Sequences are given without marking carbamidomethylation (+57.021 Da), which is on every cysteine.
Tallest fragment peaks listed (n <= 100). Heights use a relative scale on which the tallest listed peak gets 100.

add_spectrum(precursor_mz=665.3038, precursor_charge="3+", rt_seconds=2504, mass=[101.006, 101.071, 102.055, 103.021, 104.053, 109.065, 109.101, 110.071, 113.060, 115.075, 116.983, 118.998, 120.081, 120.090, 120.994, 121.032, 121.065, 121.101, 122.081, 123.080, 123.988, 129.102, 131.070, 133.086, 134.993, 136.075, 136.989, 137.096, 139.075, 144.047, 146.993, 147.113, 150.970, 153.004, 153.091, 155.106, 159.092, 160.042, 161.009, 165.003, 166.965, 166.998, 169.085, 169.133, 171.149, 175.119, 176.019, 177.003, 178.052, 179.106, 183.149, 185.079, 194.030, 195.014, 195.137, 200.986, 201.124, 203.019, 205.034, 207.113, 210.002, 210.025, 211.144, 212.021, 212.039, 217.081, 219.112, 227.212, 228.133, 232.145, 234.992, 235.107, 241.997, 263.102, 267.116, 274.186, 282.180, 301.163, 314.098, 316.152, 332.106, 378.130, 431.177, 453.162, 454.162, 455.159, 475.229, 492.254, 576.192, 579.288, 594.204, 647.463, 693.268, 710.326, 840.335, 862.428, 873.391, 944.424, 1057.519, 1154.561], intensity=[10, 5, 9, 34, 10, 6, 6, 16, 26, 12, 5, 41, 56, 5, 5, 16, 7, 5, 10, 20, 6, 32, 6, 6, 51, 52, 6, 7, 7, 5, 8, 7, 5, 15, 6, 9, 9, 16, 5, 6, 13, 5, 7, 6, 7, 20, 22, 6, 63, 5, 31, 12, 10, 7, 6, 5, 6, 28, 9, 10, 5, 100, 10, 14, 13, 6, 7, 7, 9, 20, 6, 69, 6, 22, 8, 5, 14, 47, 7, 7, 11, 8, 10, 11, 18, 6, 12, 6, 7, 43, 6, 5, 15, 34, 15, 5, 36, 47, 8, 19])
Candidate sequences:
#1 DFDSEVFPIAYMSW[Dioxidation]VR, probability 90%
Mods: dioxidation on W14
Molecular formula: C92H128N20O28S
Calculated mass: 1992.8928 Da
Mass error: -1.6 ppm
Explained intensity: 36%
Bonds covered: 13 of 15
Taxon: Mus musculus
Order taken from the database: D1-F2, S4-E5
Labelled peaks:
| m/z | ion |
|---|---|
| 102.055 | imm(E) |
| 104.053 | imm(M) |
| 120.081 | imm(F) |
| 136.075 | imm(Y) |
| 159.092 | imm(W) |
| 175.119 | y1 |
| 235.107 | a2 |
| 263.102 | b2 |
| 274.186 | y2 |
| 282.180 | internal PIA |
| 314.098 | internal DSE-18 |
| 316.152 | internal SEV |
| 332.106 | internal DSE |
| 378.130 | b3 |
| 431.177 | internal DSEV |
| 475.229 | y3-17 |
| 492.254 | y3 |
| 576.192 | b5-18 |
| 579.288 | y4 |
| 594.204 | b5 |
| 693.268 | b6 |
| 710.326 | y5 |
| 840.335 | b7 |
| 873.391 | y6 |
| 944.424 | y7 |
| 1057.519 | y8 |
| 1154.561 | y9 |

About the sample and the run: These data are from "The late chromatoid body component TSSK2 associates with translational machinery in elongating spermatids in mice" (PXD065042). Sampled organism(s): Mus musculus. Recorded for this sample: strain: C57BL/6; material: testis lysate; treatment: anti-TSSK2 immunoprecipitation; extract: co-immunoprecipitation on Protein G beads. Digested with trypsin. The mass spectrometer used was Q Exactive HF, with HCD as the fragmentation method.